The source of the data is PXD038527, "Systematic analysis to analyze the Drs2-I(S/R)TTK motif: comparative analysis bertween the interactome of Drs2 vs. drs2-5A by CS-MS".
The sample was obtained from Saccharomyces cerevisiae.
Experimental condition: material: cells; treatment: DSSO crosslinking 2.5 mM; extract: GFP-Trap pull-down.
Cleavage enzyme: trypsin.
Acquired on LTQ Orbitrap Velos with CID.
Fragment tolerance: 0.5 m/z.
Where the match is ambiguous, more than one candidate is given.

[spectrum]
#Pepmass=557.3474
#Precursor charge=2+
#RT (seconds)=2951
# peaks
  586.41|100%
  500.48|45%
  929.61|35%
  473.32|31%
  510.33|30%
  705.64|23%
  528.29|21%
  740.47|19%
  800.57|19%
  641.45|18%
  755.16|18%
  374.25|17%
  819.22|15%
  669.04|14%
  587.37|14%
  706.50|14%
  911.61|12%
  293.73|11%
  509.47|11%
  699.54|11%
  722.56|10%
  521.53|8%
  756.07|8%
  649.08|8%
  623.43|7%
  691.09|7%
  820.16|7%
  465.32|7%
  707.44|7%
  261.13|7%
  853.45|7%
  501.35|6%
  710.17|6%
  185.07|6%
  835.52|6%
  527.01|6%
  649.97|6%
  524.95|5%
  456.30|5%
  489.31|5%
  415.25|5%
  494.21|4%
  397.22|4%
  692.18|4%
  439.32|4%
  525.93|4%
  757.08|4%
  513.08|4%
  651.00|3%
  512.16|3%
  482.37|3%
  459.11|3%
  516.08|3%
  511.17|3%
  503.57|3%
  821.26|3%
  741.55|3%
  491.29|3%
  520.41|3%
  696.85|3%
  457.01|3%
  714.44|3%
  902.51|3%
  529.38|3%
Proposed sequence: AIETILVINK, 99%
PTMs: none | Monoisotopic mass: 1112.6805 Da | Precursor mass error: -0.2 ppm | Intensity explained: 58% | Bonds covered: 7 of 9 | From protein: Trafficking protein particle complex subunit 23 (TRS23, Q03784) | Protein positions: 2-11 | Observed mass: 1112.680 Da | Residues whose order the peaks leave open: A1-I2, N9-K10
Fragment annotation:
  185.07 b2
  261.13 y2
  293.73 y5(2+)
  374.25 y3
  397.22 b4-18
  415.25 b4
  465.32 y8(2+)
  473.32 y4
  510.33 b5-18
  511.17 b5-18 iso1
  528.29 b5
  529.38 b5 iso1
  586.41 y5
  587.37 y5 iso1
  623.43 b6-18
  641.45 b6
  699.54 y6
  722.56 b7-18
  740.47 b7
  741.55 b7 iso1
  800.57 y7
  835.52 b8-18
  911.61 y8-18
  929.61 y8